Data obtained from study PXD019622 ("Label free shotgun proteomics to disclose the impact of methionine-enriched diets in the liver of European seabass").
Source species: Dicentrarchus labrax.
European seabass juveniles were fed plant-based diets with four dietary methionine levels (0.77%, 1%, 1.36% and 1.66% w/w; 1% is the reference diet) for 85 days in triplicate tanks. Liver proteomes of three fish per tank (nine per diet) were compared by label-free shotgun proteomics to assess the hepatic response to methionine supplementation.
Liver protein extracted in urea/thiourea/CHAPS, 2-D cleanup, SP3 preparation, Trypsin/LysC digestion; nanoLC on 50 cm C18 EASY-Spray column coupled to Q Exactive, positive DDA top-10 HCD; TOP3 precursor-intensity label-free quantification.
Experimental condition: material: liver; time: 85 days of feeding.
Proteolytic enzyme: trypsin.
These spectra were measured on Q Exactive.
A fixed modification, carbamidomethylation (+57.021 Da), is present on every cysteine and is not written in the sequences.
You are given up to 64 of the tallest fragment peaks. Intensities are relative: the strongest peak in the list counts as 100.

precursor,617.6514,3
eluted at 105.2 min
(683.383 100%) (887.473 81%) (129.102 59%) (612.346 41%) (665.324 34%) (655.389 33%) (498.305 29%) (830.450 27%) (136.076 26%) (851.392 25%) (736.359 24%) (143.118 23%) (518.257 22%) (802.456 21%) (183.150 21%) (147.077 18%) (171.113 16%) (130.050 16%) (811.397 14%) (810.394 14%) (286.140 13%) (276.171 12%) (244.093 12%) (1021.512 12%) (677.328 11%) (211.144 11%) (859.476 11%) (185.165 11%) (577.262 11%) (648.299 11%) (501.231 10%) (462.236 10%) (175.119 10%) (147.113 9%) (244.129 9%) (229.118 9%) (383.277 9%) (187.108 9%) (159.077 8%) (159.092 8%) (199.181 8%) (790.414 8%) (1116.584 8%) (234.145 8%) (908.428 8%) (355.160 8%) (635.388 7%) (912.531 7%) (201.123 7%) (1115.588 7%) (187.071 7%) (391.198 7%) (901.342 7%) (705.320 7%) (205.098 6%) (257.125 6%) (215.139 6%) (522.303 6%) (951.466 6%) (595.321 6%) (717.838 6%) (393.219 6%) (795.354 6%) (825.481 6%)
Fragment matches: y1 at 147.077; y4 at 518.257; y5 at 665.324; y6 at 736.359; y7 at 851.392; y12^2 at 677.328; b3 at 383.277; b4 at 498.305; b5 at 612.346; b6 at 683.383; b7 at 830.450; b8 at 887.473; b10 at 1115.588; y1-NH3 at 130.050; y2-H2O at 257.125; y4-NH3 at 501.231; y5-NH3 at 648.299; b5-NH3 at 595.321; a6 at 655.389; a7 at 802.456; a8 at 859.476; internal-GL-CO at 143.118; internal-DA-CO at 159.077; internal-GL at 171.113; internal-DA at 187.071; internal-LD-CO at 201.123; internal-FG at 205.098; internal-LD at 229.118; internal-DQ at 244.093; internal-KD at 244.129; internal-FK at 276.171; internal-GLD at 286.140; internal-FKD at 391.198; internal-DAFK at 462.236; b10+i at 1116.584
Peptide call: RLLDNAFGLDAFKDQQ
Posterior probability: 99%
Formula: C82H127N23O26
Bond coverage: 11 of 15
Order not fixed by the main ion series: R1-L3, K13-Q15